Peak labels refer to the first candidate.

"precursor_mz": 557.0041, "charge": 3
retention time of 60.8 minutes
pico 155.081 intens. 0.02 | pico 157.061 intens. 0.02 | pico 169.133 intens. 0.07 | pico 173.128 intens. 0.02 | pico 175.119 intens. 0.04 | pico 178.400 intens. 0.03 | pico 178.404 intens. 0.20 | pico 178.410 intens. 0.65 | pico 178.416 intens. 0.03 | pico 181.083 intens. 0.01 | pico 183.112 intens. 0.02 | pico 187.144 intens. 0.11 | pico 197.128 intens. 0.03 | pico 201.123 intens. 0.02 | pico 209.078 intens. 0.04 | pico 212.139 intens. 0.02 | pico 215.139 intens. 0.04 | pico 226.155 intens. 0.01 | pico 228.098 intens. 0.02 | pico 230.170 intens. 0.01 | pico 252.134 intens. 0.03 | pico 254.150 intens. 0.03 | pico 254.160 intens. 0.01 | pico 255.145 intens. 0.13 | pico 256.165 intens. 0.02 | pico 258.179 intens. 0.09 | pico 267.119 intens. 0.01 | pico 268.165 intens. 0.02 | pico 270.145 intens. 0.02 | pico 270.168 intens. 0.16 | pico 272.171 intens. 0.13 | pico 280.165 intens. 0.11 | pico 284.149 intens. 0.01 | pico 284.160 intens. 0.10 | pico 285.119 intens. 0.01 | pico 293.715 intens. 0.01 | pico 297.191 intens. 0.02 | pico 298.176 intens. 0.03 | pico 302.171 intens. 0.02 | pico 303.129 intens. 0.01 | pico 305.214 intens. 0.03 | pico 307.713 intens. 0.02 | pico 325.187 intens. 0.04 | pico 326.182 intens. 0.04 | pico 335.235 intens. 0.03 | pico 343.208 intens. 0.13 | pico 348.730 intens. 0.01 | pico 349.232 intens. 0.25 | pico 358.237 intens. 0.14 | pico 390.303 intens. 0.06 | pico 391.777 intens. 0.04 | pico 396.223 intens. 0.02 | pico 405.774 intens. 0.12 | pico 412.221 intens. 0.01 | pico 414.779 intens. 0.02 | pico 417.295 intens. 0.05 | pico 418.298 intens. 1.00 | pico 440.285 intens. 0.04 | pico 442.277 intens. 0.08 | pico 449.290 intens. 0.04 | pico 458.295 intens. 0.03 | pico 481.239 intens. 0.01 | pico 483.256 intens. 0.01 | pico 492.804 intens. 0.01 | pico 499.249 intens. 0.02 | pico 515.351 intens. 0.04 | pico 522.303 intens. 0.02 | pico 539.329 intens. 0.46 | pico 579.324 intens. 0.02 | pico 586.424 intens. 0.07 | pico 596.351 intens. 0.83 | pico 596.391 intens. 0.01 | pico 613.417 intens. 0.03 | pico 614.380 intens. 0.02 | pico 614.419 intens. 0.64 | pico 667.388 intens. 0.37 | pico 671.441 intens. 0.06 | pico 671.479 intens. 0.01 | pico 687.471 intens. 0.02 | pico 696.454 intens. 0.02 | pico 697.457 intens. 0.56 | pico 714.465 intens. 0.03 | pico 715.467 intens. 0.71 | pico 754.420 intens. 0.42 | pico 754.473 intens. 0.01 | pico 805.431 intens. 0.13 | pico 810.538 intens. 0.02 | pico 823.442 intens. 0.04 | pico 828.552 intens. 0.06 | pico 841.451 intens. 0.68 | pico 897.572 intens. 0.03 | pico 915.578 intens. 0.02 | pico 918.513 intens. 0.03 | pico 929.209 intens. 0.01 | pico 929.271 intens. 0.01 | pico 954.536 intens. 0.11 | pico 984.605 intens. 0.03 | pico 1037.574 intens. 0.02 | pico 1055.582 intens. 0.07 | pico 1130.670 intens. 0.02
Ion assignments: 175.12: y1 +R, 272.17: y2 +P, 343.21: y3 +A, 442.28: y4 +V, 539.33: y5 +P, 270.17: y5++, 596.35: y6 +G, 667.39: y7 +A, 754.42: y8 +S, 841.45: y9 +S, 954.54: y10 +L, 1055.58: y11 +T, 418.30: b1 +[TMTpro]-L, 515.35: b2 +P, 614.42: b3 +V, 715.47: b4 +T, 828.55: b5 +L, 915.58: b6 +S, 1130.67: b9 +SAG, 254.16: y2-H2O, 255.15: y2-NH3, 326.18: y3-NH3, 522.30: y5-NH3, 579.32: y6-NH3, 823.44: y9-H2O, 412.22: y9-H2O++, 1037.57: y11-H2O, 697.46: b4-H2O, 810.54: b5-H2O, 897.57: b6-H2O, 984.61: b7-H2O, 390.30: a1, 586.42: a3, 687.47: a4, 155.08: int(GP), 169.13: int(PV-CO), 173.13: int(VT-CO), 183.11: int(VT-H2O), 187.14: int(TL-CO), 197.13: int(PV), 201.12: int(VT), 215.14: int(TL), 254.15: int(GPV), 268.17: int(PVA), 280.17: int(PVT-H2O), 284.16: int(TLS-H2O), 298.18: int(PVT), 302.17: int(TLS), 303.13: int(SSAG), 325.19: int(AGPV), 305.21: cleaved tag
Possible peptides: {"[TMTpro]-LPVTLSSAGPVAPR": 0.99}
Formula: C69[13C]7H130N18[15N]2O21
Precursor error: +0.6 ppm
Bond coverage: 13 of 13
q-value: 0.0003
Source protein: Paladin (PALD1, Q9ULE6)
Organism: Homo sapiens
Measured neutral mass: 1667.990 Da
Order not shown by the fragments: none

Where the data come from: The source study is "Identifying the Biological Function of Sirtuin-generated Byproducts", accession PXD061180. The sample was prepared from Homo sapiens. Experimental condition: strain: HCT116; material: cell lysate; extract: soluble fraction after 48-58 °C heat gradient; multiplexed treatments: water control, O-acetyl-ADP-ribose, ADP-ribose, nicotinamide, NAD, AMP (1 mM each). Protein digestion was performed with trypsin. Setup: Orbitrap Fusion Lumos, HCD.